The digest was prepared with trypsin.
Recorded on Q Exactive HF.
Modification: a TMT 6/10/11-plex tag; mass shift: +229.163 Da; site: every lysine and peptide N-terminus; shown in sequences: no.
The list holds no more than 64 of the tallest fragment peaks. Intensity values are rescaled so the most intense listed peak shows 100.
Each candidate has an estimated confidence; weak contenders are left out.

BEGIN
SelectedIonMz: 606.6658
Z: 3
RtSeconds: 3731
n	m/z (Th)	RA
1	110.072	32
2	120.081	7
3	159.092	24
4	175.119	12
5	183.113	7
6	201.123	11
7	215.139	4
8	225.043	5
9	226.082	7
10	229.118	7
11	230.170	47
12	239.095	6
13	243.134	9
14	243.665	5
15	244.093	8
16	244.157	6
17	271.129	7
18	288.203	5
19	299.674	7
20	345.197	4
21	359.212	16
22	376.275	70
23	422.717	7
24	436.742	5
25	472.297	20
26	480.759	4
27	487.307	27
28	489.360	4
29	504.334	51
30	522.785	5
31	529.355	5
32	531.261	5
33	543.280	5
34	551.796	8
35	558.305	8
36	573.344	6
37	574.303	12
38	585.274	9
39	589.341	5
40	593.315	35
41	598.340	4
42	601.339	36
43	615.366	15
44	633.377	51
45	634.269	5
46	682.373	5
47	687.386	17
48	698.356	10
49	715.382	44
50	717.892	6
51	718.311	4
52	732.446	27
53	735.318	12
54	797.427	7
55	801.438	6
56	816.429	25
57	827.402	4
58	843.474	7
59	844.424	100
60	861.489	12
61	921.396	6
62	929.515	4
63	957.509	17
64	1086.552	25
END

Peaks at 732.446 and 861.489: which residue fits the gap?
Observed difference: 129.043. Matching residue: glutamate (E). Residue mass: 129.043.

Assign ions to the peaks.
- y1 +K, 376.275
- y2 +Q, 504.334
- y3 +E, 633.377
- y4 +V, 732.446
- y5 +E, 861.489
- b1 +E, 359.212
- b2 +L, 472.297
- b3 +E, 601.339
- b4 +N, 715.382
- b5 +E, 844.424
- b6 +L, 957.509
- b7 +E, 1086.552
- y2-NH3, 487.307
- y2-NH3^2, 244.157
- y3-H2O, 615.366
- y5-H2O, 843.474
- b4-NH3, 698.356
- b5-NH3, 827.402
- a3, 573.344
- a4, 687.386
- a5, 816.429
- a6, 929.515
- internal EV-CO, 201.123
- internal LE-CO, 215.139
- internal EN-H2O, 226.082
- internal EV, 229.118
- internal LE, 243.134
- internal EN, 244.093
- whole tag, 230.170

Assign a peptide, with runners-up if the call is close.
ELENELEVEQK 99%